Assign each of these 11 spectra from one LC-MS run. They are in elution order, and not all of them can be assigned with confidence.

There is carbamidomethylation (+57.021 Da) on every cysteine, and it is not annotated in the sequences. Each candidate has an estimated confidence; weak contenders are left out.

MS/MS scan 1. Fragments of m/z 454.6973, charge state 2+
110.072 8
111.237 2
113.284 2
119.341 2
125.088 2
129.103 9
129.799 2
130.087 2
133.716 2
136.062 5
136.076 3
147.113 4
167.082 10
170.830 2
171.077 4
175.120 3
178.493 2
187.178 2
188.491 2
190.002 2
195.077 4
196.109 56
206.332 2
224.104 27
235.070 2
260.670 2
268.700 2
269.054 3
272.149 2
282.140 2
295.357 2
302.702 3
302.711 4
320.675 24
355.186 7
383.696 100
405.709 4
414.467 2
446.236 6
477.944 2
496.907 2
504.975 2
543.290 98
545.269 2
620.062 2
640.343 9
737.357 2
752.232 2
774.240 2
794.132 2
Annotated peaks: 175.120 (y1); 446.236 (y4); 543.290 (y5); 272.149 (y5++); 640.343 (y6); 320.675 (y6++); 269.054 (b2); 355.186 (y7-H3PO4++); 171.077 (b2-H3PO4); 405.709 (p-H3PO4++)
Shortlist: {"TS[+79.9663]PPSSPR": 0.95}
Bond coverage: 4 of 7 | Order not fixed by the main ion series: T1-S2, S5-P7

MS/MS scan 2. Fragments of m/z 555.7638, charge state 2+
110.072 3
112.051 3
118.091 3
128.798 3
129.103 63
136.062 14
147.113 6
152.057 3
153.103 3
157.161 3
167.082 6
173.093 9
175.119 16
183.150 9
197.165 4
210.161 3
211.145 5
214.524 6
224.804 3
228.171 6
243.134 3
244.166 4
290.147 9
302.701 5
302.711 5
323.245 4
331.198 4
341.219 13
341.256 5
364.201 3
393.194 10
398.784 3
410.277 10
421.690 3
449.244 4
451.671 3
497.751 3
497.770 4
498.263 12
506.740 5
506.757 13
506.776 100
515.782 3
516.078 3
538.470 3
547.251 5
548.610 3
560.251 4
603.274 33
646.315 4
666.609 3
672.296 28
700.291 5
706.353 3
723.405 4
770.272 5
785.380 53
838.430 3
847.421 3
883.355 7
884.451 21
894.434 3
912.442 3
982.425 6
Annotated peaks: 175.119 (y1); 290.147 (y2); 603.274 (y5); 770.272 (y6); 883.355 (y7); 982.425 (y8); 228.171 (b2); 341.256 (b3); 672.296 (y6-H3PO4); 785.380 (y7-H3PO4); 393.194 (y7-H3PO4++); 884.451 (y8-H3PO4); 210.161 (b2-H2O); 211.145 (b2-NH3); 323.245 (b3-H2O); 410.277 (b4-H3PO4); 723.405 (b7-H3PO4); 838.430 (b8-H3PO4); 506.776 (p-H3PO4++); 547.251 (p-NH3++)
Shortlist: {"KVIS[+79.9663]PSEDR": 0.99}
Bond coverage: 6 of 8 | Organism: Homo sapiens | Order not fixed by the main ion series: P5-E7

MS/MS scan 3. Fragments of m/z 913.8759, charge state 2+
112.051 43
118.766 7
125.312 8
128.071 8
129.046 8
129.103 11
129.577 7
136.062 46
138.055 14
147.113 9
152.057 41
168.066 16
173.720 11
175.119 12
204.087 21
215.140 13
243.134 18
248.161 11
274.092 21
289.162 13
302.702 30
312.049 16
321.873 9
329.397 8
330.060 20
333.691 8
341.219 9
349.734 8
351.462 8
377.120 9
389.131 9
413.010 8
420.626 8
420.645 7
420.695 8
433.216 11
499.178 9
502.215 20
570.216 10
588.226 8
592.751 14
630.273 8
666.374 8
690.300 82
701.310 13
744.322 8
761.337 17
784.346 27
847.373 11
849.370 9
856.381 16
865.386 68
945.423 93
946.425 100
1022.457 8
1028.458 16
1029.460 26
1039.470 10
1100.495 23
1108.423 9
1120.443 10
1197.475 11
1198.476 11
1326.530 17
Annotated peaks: 175.119 (y1); 289.162 (y3); 433.216 (y5); 690.300 (y7); 761.337 (y8); 945.423 (y10); 1197.475 (y12); 243.134 (b2); 502.215 (b5); 630.273 (b7); 701.310 (b8); 1028.458 (y11-H3PO4); 1108.423 (y11-H2O); 784.346 (b9-H3PO4); 1039.470 (b12-H3PO4); 215.140 (a2); 389.131 (internal-EGSN[+0.9840]); 946.425 (y10 M+1); 1198.476 (y12 M+1)
Shortlist: {"IEGSN[+0.9840]GAAT[+79.9663]PSAPCGSGGR": 0.90}
Bond coverage: 10 of 18 | Organism: Homo sapiens | Order not fixed by the main ion series: I1-E2, G3-N5, G6-A7, P10-S11, P13-C14, G15-S16

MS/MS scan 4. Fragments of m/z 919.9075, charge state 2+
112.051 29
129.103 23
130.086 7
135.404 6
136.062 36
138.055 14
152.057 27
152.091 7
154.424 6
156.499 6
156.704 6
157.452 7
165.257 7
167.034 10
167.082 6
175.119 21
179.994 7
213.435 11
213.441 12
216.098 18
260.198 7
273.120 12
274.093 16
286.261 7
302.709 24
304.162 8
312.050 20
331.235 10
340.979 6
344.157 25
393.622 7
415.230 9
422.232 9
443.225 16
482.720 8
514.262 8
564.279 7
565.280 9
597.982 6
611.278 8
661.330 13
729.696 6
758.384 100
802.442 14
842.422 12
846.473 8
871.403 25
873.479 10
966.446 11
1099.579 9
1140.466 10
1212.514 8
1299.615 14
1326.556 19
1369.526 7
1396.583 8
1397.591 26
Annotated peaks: 175.119 (y1); 304.162 (y2); 564.279 (y4); 661.330 (y5); 758.384 (y6); 1140.466 (y9); 1396.583 (y12); 216.098 (b2); 273.120 (b3); 344.157 (b4); 443.225 (b5); 514.262 (b6); 611.278 (b7-NH3); 415.230 (a5)
Shortlist: {"SQGAVANANST[+79.9663]PPPYER": 0.60, "SQGAVANANS[+79.9663]TPPPYER": 0.35}
Organism: Homo sapiens

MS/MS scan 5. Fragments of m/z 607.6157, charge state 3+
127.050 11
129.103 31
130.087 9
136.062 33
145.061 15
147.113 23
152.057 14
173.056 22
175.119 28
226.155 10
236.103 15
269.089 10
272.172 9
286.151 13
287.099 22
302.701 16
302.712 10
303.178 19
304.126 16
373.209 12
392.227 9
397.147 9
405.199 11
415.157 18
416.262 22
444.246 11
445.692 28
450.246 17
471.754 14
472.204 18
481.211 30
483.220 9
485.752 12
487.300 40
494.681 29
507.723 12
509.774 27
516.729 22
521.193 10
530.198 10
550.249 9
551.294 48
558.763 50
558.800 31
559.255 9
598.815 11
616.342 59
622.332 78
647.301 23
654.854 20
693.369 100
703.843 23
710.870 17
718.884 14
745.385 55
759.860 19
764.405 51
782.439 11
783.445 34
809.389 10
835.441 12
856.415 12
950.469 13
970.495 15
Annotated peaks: 175.119 (y1); 303.178 (y2); 416.262 (y3); 487.300 (y4); 616.342 (y5); 745.385 (y6); 970.495 (y8); 485.752 (y8++); 647.301 (y10++); 703.843 (y11++); 173.056 (b2); 287.099 (b3); 415.157 (b4); 286.151 (y2-NH3); 856.415 (y7-NH3); 654.854 (y11-H3PO4++); 718.884 (y12-H3PO4++); 269.089 (b3-H2O); 397.147 (b4-H2O); 145.061 (a2)
Shortlist: {"N[+0.9840]GNQLRS[+79.9663]PQEEALQR": 0.90}
Bond coverage: 11 of 14 | Organism: Homo sapiens | Order not fixed by the main ion series: N1-G2, R6-S7, P8-Q9

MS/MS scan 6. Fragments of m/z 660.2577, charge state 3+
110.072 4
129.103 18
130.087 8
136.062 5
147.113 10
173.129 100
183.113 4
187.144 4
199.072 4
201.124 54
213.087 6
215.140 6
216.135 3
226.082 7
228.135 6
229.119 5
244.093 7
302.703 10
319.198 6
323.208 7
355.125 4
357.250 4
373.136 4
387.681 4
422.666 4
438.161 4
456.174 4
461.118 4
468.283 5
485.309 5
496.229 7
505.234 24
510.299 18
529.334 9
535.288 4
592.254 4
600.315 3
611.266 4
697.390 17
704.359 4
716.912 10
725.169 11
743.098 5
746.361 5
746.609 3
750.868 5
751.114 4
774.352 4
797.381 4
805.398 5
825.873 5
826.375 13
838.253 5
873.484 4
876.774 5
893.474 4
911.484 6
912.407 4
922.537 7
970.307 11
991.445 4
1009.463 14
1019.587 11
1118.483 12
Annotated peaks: 147.113 (y1); 319.198 (y3); 529.334 (y5); 797.381 (y7); 912.407 (y8); 1009.463 (y9); 505.234 (y9++); 970.307 (b8); 129.103 (y1-H2O); 130.087 (y1-NH3); 201.124 (y2-NH3); 911.484 (y9-H3PO4); 991.445 (y9-H2O); 496.229 (y9-H2O++); 461.118 (b4-H3PO4); 725.169 (b6-H2O); 838.253 (b7-H2O); 110.072 (imm. H)
Shortlist: {"S[+79.9663]HSS[+79.9663]PSLNPDTS[+79.9663]PITAK": 0.35, "SHS[+79.9663]S[+79.9663]PSLNPDTS[+79.9663]PITAK": 0.25, "S[+79.9663]HS[+79.9663]SPSLNPDTS[+79.9663]PITAK": 0.10, "S[+79.9663]HSS[+79.9663]PSLNPDT[+79.9663]SPITAK": 0.05}

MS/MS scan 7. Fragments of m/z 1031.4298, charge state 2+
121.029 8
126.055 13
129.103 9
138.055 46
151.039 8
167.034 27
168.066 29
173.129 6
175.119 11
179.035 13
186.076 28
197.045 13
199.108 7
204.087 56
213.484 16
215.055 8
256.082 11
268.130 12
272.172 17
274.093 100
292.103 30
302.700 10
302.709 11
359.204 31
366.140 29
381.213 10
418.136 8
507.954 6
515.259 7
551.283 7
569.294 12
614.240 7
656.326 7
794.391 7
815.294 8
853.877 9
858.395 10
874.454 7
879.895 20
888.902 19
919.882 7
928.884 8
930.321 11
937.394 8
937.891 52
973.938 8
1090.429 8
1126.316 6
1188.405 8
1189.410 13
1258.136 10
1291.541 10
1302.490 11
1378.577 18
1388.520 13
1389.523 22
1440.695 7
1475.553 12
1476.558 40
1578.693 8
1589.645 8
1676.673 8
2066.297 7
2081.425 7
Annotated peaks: 175.119 (y1); 359.204 (y3); 815.294 (y7); 930.321 (y8); 1188.405 (y10); 1388.520 (y12); 1475.553 (y13); 937.394 (y17++); 874.454 (b9); 515.259 (y5-H3PO4); 1090.429 (y10-H3PO4); 928.884 (y17-NH3++); 268.130 (b3-H2O); 569.294 (b6-H2O); 656.326 (b7-H2O); 1389.523 (y12 M+1)
Shortlist: {"TSPTSLSSLEEDSDSS[+79.9663]PSR": 0.75, "TSPTSLSSLEEDSDS[+79.9663]SPSR": 0.15}
Organism: Homo sapiens

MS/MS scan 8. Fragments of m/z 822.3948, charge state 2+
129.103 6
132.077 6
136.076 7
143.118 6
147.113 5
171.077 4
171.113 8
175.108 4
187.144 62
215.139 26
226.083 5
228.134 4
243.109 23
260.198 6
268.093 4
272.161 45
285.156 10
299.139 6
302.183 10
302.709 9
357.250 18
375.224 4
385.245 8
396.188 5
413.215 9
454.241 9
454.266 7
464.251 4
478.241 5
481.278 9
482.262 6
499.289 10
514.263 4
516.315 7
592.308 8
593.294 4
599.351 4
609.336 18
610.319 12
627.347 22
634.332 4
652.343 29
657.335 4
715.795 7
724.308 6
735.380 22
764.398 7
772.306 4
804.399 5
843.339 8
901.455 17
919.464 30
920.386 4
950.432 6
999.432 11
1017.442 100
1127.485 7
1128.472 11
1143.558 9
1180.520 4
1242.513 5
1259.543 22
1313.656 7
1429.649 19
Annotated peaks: 175.108 (y2); 454.241 (y5); 652.343 (y7); 920.386 (y9); 1017.442 (y10); 1259.543 (y12); 1429.649 (y14); 215.139 (b2); 272.161 (b3); 385.245 (b4); 499.289 (b5); 627.347 (b6); 228.134 (y3-H2O); 634.332 (y7-H2O); 735.380 (y8-H3PO4); 919.464 (y10-H3PO4); 999.432 (y10-H2O); 1127.485 (y11-H2O); 1128.472 (y11-NH3); 1242.513 (y12-NH3); 481.278 (b5-H2O); 482.262 (b5-NH3); 609.336 (b6-H2O); 610.319 (b6-NH3); 187.144 (a2); 357.250 (a4); 599.351 (a6); 143.118 (internal-IG-CO); 171.113 (internal-IG); 243.109 (internal-NQ); 285.156 (internal-GLN); 413.215 (internal-GLNQ); 478.241 (internal-PTHAA)
Shortlist: {"TIGLNQPST[+79.9663]PTHAAGV": 0.95}
Bond coverage: 9 of 15 | Organism: Homo sapiens | Order not fixed by the main ion series: T1-I2, S8-T9, P10-T11, H12-A14, G15-V16

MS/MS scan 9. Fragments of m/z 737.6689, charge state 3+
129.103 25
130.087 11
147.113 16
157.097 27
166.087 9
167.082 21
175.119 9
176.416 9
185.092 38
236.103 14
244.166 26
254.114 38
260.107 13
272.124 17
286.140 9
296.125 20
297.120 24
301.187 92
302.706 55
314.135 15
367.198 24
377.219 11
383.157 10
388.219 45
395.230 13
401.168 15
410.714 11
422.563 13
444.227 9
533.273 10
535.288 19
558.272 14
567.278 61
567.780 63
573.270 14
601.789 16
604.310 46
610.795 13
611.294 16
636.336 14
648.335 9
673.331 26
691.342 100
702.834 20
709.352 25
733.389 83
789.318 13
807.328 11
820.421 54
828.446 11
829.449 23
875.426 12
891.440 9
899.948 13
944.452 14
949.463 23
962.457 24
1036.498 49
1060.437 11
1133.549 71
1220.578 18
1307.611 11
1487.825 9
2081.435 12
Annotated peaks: 147.113 (y1); 301.187 (y3); 388.219 (y4); 535.288 (y5); 636.336 (y6); 733.389 (y7); 367.198 (y7++); 820.421 (y8); 410.714 (y8++); 949.463 (y9); 1036.498 (y10); 1133.549 (y11); 567.278 (y11++); 1220.578 (y12); 610.795 (y12++); 1307.611 (y13); 702.834 (y14++); 899.948 (y18++); 807.328 (b8); 129.103 (y1-H2O); 130.087 (y1-NH3); 558.272 (y11-H2O++); 601.789 (y12-H2O++); 891.440 (y18-NH3++); 709.352 (b8-H3PO4); 789.318 (b8-H2O); 1060.437 (b11-H2O); 157.097 (internal-SP-CO); 167.082 (internal-SP-H2O); 185.092 (internal-SP); 254.114 (internal-SPS-H2O); 272.124 (internal-SPS); 286.140 (internal-SPT); 296.125 (internal-PSE-H2O); 314.135 (internal-PSE); 395.230 (internal-PPLS); 401.168 (internal-SPSE); 567.780 (y11++ M+1); 611.294 (y12++ M+1)
Shortlist: {"ASSS[+79.9663]PPLSPSSPSESPTFSPGK": 0.70, "AS[+79.9663]SSPPLSPSSPSESPTFSPGK": 0.15, "ASS[+79.9663]SPPLSPSSPSESPTFSPGK": 0.10}
Organism: Homo sapiens

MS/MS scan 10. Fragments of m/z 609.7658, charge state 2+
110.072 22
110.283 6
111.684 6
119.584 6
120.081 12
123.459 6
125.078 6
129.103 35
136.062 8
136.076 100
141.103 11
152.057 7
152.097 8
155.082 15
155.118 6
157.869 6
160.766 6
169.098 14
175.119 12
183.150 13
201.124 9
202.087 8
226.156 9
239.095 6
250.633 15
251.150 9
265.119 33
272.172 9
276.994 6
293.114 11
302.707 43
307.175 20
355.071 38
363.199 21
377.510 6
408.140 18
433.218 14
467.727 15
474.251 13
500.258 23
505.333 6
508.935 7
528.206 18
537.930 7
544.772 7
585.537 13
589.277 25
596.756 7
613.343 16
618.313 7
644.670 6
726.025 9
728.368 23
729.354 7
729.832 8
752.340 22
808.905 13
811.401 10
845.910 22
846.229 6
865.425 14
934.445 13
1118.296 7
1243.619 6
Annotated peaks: 175.119 (y1); 272.172 (y2); 474.251 (y4); 589.277 (y5); 752.340 (y6); 865.425 (y7); 433.218 (y7++); 934.445 (y8-H3PO4); 467.727 (y8-H3PO4++); 169.098 (b2-H2O); 136.076 (imm. Y)
Shortlist: {"VSS[+79.9663]LYDAMPR": 0.80, "VS[+79.9663]SLYDAMPR": 0.15}
Organism: Homo sapiens

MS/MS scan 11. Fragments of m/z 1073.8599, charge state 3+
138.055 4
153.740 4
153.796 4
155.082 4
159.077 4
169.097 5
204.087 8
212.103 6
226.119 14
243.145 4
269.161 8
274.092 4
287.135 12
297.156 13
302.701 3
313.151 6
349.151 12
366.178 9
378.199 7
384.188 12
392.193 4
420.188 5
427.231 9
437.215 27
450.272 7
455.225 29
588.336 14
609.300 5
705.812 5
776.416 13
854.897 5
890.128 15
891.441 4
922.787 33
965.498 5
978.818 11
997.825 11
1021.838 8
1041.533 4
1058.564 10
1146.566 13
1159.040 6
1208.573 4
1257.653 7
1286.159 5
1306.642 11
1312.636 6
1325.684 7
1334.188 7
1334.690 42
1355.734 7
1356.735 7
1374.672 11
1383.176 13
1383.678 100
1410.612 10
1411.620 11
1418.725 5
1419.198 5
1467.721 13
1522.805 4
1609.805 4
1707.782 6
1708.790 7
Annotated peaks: 378.199 (y4); 588.336 (y6); 776.416 (y8); 891.441 (y9); 1146.566 (y12); 1707.782 (y17); 1383.176 (y28++); 159.077 (b2); 287.135 (b4); 384.188 (b5); 455.225 (b6); 609.300 (b8); 1312.636 (y14-H2O); 1334.188 (y28-H3PO4++); 1374.672 (y28-NH3++); 212.103 (b3-H2O); 366.178 (b5-H2O); 437.215 (b6-H2O); 1058.564 (b13-H2O); 427.231 (a6); 226.119 (internal-AGP); 297.156 (internal-AGPA); 313.151 (internal-SAGP); 450.272 (internal-PGPVV); 1708.790 (y17 M+1)
Shortlist: {"ASAGPAPGPVVTAEGLHPS[+79.9663]LPSPTGN[+0.9840]STPLGSSK": 0.90}
Bond coverage: 11 of 33 | Organism: Homo sapiens | Order not fixed by the main ion series: A1-S2, A3-G4, P7-G8, P9-H17, P18-S22, P23-G25, S27-T28, P29-L30, G31-K34

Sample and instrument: Sample: Homo sapiens. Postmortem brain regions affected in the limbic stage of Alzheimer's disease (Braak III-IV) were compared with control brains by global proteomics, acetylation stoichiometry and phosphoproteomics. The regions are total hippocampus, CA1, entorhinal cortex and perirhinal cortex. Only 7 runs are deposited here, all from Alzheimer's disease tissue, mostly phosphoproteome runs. Recorded for this sample: material: brain tissue, hippocampal formation; clinical group: Alzheimer's disease (Braak stage III-IV); extract: Fe(III)-IMAC phosphopeptide enrichment. Digestion protease: trypsin. Spectra were acquired by HCD fragmentation; the instrument was Q Exactive HF.